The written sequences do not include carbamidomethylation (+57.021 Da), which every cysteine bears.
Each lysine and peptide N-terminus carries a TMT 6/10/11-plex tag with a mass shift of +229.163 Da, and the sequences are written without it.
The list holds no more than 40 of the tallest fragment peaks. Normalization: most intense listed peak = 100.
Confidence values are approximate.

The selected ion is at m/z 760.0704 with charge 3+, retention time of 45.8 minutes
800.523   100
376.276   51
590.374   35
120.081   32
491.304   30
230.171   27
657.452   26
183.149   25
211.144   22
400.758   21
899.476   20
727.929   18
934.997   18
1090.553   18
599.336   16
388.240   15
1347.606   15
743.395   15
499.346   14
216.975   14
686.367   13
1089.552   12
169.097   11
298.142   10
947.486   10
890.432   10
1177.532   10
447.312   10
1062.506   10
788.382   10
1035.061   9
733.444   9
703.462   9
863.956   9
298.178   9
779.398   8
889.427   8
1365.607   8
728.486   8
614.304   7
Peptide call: GTPNSGGFDDSTLPLVDK (prob. 0.99)
Precursor error: -0.0 ppm
Intensity explained: 50%
Bonds covered: 13 of 17
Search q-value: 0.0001
Measured neutral mass: 2277.189 Da
Order not shown by the fragments: G1-T2, P3-N4, G7-F8, S11-T12
Assigned peaks: {"376.276": "y(1)", "491.304": "y(2)", "590.374": "y(3)", "703.462": "y(4)", "400.758": "y(5)++", "388.240": "b(2)", "599.336": "b(4)", "686.367": "b(5)", "743.395": "b(6)", "947.486": "b(8)", "1062.506": "b(9)", "1177.532": "b(10)", "1365.607": "b(12)", "1347.606": "b(12)-H2O", "183.149": "LP-CO internal", "211.144": "LP internal", "120.081": "immonium F", "230.171": "cleaved tag"}

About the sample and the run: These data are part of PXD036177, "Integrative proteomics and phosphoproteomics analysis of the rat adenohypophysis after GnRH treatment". The origin of the sample is Rattus norvegicus. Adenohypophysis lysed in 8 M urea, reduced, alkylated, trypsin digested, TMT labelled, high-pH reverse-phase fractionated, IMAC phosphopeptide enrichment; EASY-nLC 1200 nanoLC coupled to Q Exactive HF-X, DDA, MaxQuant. Recorded for this sample: material: adenohypophysis; multiplexed conditions: negative control and GnRH (gonadorelin) treated. The protease used was trypsin. Method used for fragmentation: HCD.